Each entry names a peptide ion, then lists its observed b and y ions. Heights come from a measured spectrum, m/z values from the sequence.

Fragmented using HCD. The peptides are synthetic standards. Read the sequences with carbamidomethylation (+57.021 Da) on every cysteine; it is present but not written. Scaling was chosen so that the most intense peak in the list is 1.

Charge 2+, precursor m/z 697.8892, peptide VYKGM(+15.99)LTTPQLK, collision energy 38
{147.113, 0.282} [y1]; {260.197, 0.282} [y2]; {263.139, 0.068} [b2]; {388.255, 0.046} [y3]; {391.234, 0.018} [b3]; {448.255, 0.075} [b4];
{485.308, 1.000} [y4]; {566.823, 0.141} [y10++]; {586.356, 0.152} [y5]; {595.291, 0.024} [b5]; {648.355, 0.143} [y11++]; {687.404, 0.161} [y6];
{708.375, 0.028} [b6]; {800.488, 0.109} [y7]; {910.470, 0.054} [b8]; {947.523, 0.027} [y8]; {1004.544, 0.159} [y9]; {1132.639, 0.057} [y10]

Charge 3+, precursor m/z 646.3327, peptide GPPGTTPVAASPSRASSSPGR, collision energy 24
{155.081, 0.203} [b2]; {252.132, 0.026} [y5++]; {252.134, 0.026} [b3]; {309.156, 0.021} [b4]; {410.203, 0.034} [b5]; {501.260, 0.006} [y10++];
{511.251, 0.057} [b6]; {544.776, 0.008} [y11++]; {580.294, 0.011} [y12++]; {615.813, 0.017} [y13++]; {661.326, 0.003} [y7]; {665.347, 0.006} [y14++];
{707.372, 0.007} [b8]; {713.873, 0.276} [y15++]; {764.397, 0.098} [y16++]; {814.921, 0.055} [y17++]; {843.432, 0.126} [y18++]; {891.958, 1.000} [y19++]

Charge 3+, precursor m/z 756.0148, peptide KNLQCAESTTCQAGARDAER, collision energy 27
{175.119, 0.125} [y1]; {243.145, 0.122} [b2]; {356.229, 0.090} [b3]; {375.199, 0.226} [y3]; {644.318, 0.062} [b5]; {711.823, 0.294} [y13++];
{715.356, 0.073} [b6]; {776.344, 0.272} [y14++]; {811.863, 0.390} [y15++]; {891.878, 0.731} [y16++]; {946.423, 0.196} [b17++]; {955.908, 0.635} [y17++];
{1012.450, 0.854} [y18++]; {1046.463, 0.144} [b19++]; {1069.471, 1.000} [y19++]

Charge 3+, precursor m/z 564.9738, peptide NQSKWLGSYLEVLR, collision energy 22
{175.119, 0.063} [y1]; {243.109, 0.284} [b2]; {258.661, 0.009} [y4++]; {288.203, 0.091} [y2]; {315.203, 0.170} [y5++]; {330.141, 0.009} [b3];
{379.203, 0.080} [b6++]; {387.271, 0.215} [y3]; {396.734, 0.177} [y6++]; {407.714, 0.048} [b7++]; {440.250, 0.060} [y7++]; {451.230, 0.079} [b8++];
{458.236, 0.016} [b4]; {468.761, 0.039} [y8++]; {516.314, 0.858} [y4]; {525.303, 0.010} [y9++]; {532.762, 0.187} [b9++]; {589.304, 0.101} [b10++];
{629.398, 0.657} [y5]; {644.315, 0.088} [b5]; {653.825, 0.080} [b11++]; {682.390, 0.070} [y11++]; {703.359, 0.012} [b12++]; {725.906, 1.000} [y12++];
{757.399, 0.100} [b6]; {789.936, 0.053} [y13++]; {792.461, 0.179} [y6]; {814.421, 0.074} [b7]; {879.493, 0.112} [y7]; {901.453, 0.130} [b8];
{936.515, 0.245} [y8]; {1064.516, 0.141} [b9]; {1235.678, 0.014} [y10]

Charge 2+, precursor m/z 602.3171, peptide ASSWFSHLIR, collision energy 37
{159.076, 0.068} [b2]; {175.119, 0.306} [y1]; {288.203, 0.120} [y2]; {313.193, 0.064} [y5++]; {386.727, 0.054} [y6++]; {401.287, 0.137} [y3];
{479.767, 0.039} [y7++]; {523.283, 0.030} [y8++]; {538.346, 0.183} [y4]; {625.378, 0.592} [y5]; {772.446, 1.000} [y6]; {958.526, 0.211} [y7];
{1045.558, 0.144} [y8]; {1132.590, 0.018} [y9]

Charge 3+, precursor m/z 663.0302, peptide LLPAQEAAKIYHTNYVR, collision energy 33
{175.119, 0.422} [y1]; {227.175, 0.194} [b2]; {395.204, 0.132} [y6++]; {437.251, 0.055} [y3]; {476.735, 0.063} [y7++]; {551.294, 0.164} [y4];
{597.325, 0.126} [y9++]; {632.844, 0.139} [y10++]; {652.341, 0.406} [y5]; {668.362, 0.265} [y11++]; {668.375, 0.265} [b12++]; {732.883, 0.356} [y12++];
{789.400, 0.522} [y6]; {796.913, 0.385} [y13++]; {832.431, 0.782} [y14++]; {880.958, 1.000} [y15++]; {952.464, 0.821} [y7]; {1065.548, 0.509} [y8];
{1193.643, 0.277} [y9]; {1264.680, 0.195} [y10]; {1335.717, 0.125} [y11]; {1335.742, 0.125} [b12]; {1464.759, 0.108} [y12]

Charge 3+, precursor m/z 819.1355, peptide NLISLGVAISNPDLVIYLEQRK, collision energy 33
{147.113, 0.028} [y1]; {228.134, 1.000} [b2]; {303.214, 0.024} [y2]; {341.218, 0.667} [b3]; {428.250, 0.326} [b4]; {431.272, 0.183} [y3];
{541.334, 0.058} [b5]; {560.315, 0.183} [y4]; {598.356, 0.061} [b6]; {673.399, 0.202} [y5]; {687.393, 0.337} [y11++]; {697.424, 0.024} [b7];
{744.414, 0.110} [y12++]; {768.461, 0.016} [b8]; {787.930, 0.289} [y13++]; {836.462, 0.489} [y6]; {844.473, 0.185} [y14++]; {879.991, 0.312} [y15++];
{929.525, 0.054} [y16++]; {949.547, 0.543} [y7]; {958.036, 0.253} [y17++]; {1014.578, 0.099} [y18++]; {1048.615, 0.318} [y8]; {1058.094, 0.193} [y19++];
{1114.636, 0.060} [y20++]; {1161.699, 0.183} [y9]; {1276.726, 0.084} [y10]; {1373.779, 0.946} [y11]; {1487.822, 0.151} [y12]; {1574.854, 0.413} [y13];
{1687.938, 0.083} [y14]; {1758.975, 0.066} [y15]

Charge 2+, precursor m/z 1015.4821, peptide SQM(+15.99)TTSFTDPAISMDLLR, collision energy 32
{175.119, 0.093} [y1]; {216.098, 0.252} [b2]; {288.203, 0.031} [y2]; {363.133, 0.142} [b3]; {401.287, 0.144} [y3]; {464.181, 0.061} [b4];
{508.284, 0.006} [y9++]; {516.314, 0.045} [y4]; {565.229, 0.020} [b5]; {647.354, 0.044} [y5]; {652.261, 0.012} [b6]; {734.387, 0.318} [y6];
{799.329, 0.009} [b7]; {847.471, 0.054} [y7]; {900.377, 0.006} [b8]; {918.508, 0.031} [y8]; {1015.560, 1.000} [y9]; {1130.587, 0.165} [y10];
{1183.494, 0.005} [b11]; {1231.635, 0.270} [y11]; {1296.578, 0.009} [b12]; {1378.703, 0.171} [y12]; {1465.736, 0.206} [y13]; {1566.783, 0.091} [y14];
{1667.831, 0.080} [y15]; {1814.866, 0.011} [y16]

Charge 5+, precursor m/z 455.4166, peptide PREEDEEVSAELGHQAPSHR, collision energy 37
{175.119, 0.576} [y1]; {248.635, 0.068} [y4++]; {254.161, 0.304} [b2]; {256.627, 0.096} [b4++]; {312.178, 0.109} [y2]; {314.140, 0.236} [b5++];
{378.662, 0.144} [b6++]; {383.204, 0.118} [b3]; {399.210, 0.268} [y3]; {416.712, 0.305} [y7++]; {443.183, 0.163} [b7++]; {445.223, 0.263} [y8++];
{496.263, 1.000} [y4]; {501.765, 0.313} [y9++]; {512.246, 0.274} [b4]; {566.286, 0.118} [y10++]; {567.300, 0.784} [y5]; {601.805, 0.198} [y11++];
{627.273, 0.982} [b5]; {645.321, 0.194} [y12++]; {695.358, 0.784} [y6]; {756.316, 0.535} [b6]; {832.417, 0.079} [y7]; {885.358, 0.625} [b7];
{889.439, 0.303} [y8]

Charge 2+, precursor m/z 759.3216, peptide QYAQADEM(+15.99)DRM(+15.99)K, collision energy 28
{147.113, 0.083} [y1]; {292.129, 0.784} [b2]; {294.148, 0.085} [y2]; {363.166, 0.982} [b3]; {450.249, 0.694} [y3]; {491.225, 0.142} [b4];
{565.276, 0.122} [y4]; {578.242, 0.231} [y9++]; {613.761, 1.000} [y10++]; {677.289, 0.281} [b6]; {712.312, 0.299} [y5]; {841.354, 0.646} [y6];
{956.381, 0.697} [y7]; {1027.418, 0.979} [y8]; {1068.394, 0.240} [b9]; {1155.477, 0.542} [y9]; {1226.514, 0.759} [y10]

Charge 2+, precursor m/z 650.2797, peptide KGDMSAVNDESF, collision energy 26
{166.086, 0.767} [y1]; {253.118, 1.000} [y2]; {301.151, 0.027} [b3]; {382.161, 0.032} [y3]; {402.189, 0.011} [b8++]; {432.191, 0.080} [b4];
{459.703, 0.115} [b9++]; {497.188, 0.029} [y4]; {519.223, 0.080} [b5]; {524.224, 0.175} [b10++]; {567.740, 0.249} [b11++]; {590.260, 0.221} [b6];
{611.231, 0.111} [y5]; {689.329, 0.626} [b7]; {710.299, 0.034} [y6]; {781.336, 0.013} [y7]; {803.372, 0.246} [b8]; {868.368, 0.022} [y8];
{918.399, 0.331} [b9]; {1047.441, 0.865} [b10]; {1134.473, 0.462} [b11]

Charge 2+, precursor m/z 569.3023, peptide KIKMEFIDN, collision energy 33
{133.061, 1.000} [y1]; {242.186, 0.170} [b2]; {248.088, 0.986} [y2]; {361.172, 0.077} [y3]; {370.281, 0.108} [b3]; {389.220, 0.114} [b6++];
{445.762, 0.069} [b7++]; {501.322, 0.056} [b4]; {503.276, 0.272} [b8++]; {508.240, 0.043} [y4]; {630.364, 0.143} [b5]; {777.433, 0.378} [b6];
{890.517, 0.380} [b7]; {896.418, 0.100} [y7]; {1005.544, 0.165} [b8]; {1009.502, 0.047} [y8]